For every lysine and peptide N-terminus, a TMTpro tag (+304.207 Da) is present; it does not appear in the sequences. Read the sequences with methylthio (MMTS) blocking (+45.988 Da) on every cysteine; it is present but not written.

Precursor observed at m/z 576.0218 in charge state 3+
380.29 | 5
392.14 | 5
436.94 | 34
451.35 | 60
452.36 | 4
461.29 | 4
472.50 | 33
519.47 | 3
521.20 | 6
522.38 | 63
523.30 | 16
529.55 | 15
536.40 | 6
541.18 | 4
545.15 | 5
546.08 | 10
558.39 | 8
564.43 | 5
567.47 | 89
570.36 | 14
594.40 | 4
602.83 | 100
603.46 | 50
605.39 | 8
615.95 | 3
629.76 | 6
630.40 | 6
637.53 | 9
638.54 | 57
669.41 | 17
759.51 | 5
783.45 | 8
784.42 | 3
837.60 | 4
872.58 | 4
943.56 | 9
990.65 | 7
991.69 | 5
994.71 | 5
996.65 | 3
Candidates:
1) VIQNLANFAK (prob. 99%)
Modified residues: only the fixed ones; Elemental formula: C67[13C]14H134N16[15N]4O20; Calculated mass: 1725.0434 Da; Measured neutral mass: 1725.044 Da; Order taken from the database: V1-I2, Q3-N4
Fragment ions: b5²⁺ = 436.94, y1 = 451.35, y1 13C = 452.36, b6²⁺ = 472.50, y2 = 522.38, y2 13C = 523.30, b7²⁺ = 529.55, p-H2O³⁺ = 570.36, b8²⁺ = 602.83, y8²⁺ = 605.39, b9²⁺ = 638.54, y3 = 669.41, b4 = 759.51, y4 = 783.45, y4 13C = 784.42, b5 = 872.58, b6 = 943.56

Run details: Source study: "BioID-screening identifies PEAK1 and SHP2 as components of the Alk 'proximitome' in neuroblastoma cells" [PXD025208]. Derived from Homo sapiens. The sample: strain: neuroblastoma cell line expressing inducible ALK-BirA*; material: cells; extract: streptavidin pull-down of biotinylated proteins. The digesting enzyme was trypsin. Instrument: Orbitrap Fusion Lumos (fragmentation by CID). Expect fragment mass errors of up to 0.5 m/z.